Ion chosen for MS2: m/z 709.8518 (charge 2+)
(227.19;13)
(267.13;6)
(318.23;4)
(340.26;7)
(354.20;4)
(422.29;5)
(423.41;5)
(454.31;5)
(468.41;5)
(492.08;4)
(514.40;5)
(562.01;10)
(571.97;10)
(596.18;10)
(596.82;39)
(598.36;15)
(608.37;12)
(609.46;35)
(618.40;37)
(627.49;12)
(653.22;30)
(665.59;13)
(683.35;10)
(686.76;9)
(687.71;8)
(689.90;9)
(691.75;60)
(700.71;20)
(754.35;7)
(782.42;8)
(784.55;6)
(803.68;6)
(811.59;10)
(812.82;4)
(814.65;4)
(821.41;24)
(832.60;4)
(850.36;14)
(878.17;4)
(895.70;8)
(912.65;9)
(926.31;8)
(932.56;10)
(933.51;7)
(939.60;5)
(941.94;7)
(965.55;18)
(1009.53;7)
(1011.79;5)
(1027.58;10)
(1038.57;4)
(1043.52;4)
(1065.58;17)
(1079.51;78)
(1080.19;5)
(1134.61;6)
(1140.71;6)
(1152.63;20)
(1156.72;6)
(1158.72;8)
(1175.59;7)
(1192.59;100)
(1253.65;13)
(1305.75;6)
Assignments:
267.13: y2
354.20: y3
598.36: y5
850.36: y7
965.55: y8
1079.51: y9
1192.59: y10
596.82: y10^2
1305.75: y11
653.22: y11^2
227.19: b2
340.26: b3
454.31: b4
821.41: b7
1065.58: b9
1152.63: b10
1253.65: b11
627.49: b11^2
1175.59: y10-NH3
1134.61: b10-H2O
618.40: b11-H2O^2
700.71: p-H2O^2
Interpretation: ILINDDHPFSTF
Confidence in the match: 0.99
PTMs: none; Theoretical neutral mass: 1417.6878 Da; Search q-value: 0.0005; Protein: Uncharacterized protein (NWMN_1197, A0A0H3K7U2); Protein positions: 254-265; Taxon: Staphylococcus aureus

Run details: The sample was prepared from Staphylococcus aureus subsp. aureus str. Newman. Sample details: strain: Newman; material: cells; medium: chemically defined medium without methionine; treatment: methionine addition after methionine deprivation; dose: 10 mM methionine. The protease used was trypsin. Fragment m/z values are accurate only to about 0.5.